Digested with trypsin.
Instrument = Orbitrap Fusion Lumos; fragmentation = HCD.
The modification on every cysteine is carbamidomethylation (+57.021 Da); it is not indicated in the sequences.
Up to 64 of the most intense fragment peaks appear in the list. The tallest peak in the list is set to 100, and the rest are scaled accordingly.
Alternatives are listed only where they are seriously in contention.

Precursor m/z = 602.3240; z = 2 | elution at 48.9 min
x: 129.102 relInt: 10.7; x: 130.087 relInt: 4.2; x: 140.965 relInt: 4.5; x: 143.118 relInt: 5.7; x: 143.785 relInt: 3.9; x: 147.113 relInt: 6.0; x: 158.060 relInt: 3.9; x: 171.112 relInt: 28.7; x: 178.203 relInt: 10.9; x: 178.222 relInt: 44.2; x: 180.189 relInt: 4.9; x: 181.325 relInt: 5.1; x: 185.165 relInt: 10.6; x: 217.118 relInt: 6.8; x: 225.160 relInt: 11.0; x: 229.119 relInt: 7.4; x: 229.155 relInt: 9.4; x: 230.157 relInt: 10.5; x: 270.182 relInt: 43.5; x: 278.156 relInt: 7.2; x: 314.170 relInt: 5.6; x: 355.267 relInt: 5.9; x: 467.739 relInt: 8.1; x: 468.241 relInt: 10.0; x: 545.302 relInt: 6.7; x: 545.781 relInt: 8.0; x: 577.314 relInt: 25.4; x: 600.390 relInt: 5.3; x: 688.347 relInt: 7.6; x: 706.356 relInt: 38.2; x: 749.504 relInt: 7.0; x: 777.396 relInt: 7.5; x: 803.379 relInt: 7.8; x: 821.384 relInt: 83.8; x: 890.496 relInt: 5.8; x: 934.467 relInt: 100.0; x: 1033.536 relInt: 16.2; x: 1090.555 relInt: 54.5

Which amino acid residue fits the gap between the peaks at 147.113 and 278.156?
Delta = 131.043; match: methionine (M) (residue mass 131.040).

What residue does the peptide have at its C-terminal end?
Lysine, written K.

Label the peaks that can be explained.
y1 = 147.113; y2 = 278.156; y4 = 577.314; y5 = 706.356; y6 = 821.384; y7 = 934.467; y7^2 = 467.739; y8 = 1033.536; y9 = 1090.555; y9^2 = 545.781; b2 = 171.112; b3 = 270.182; y1-H2O = 129.102; y1-NH3 = 130.087; y5-H2O = 688.347; y6-H2O = 803.379; a2 = 143.118; int LD = 229.119

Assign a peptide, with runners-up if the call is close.
IGVLDEGK[GG]MK
Reliability: 99%

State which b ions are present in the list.
b2 and b3.

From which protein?
Small ribosomal subunit protein uS4 (RPS9, P46781), residues 84 to 93.

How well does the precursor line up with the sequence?
Theoretical m/z = 602.3237, thus error = +0.4 ppm.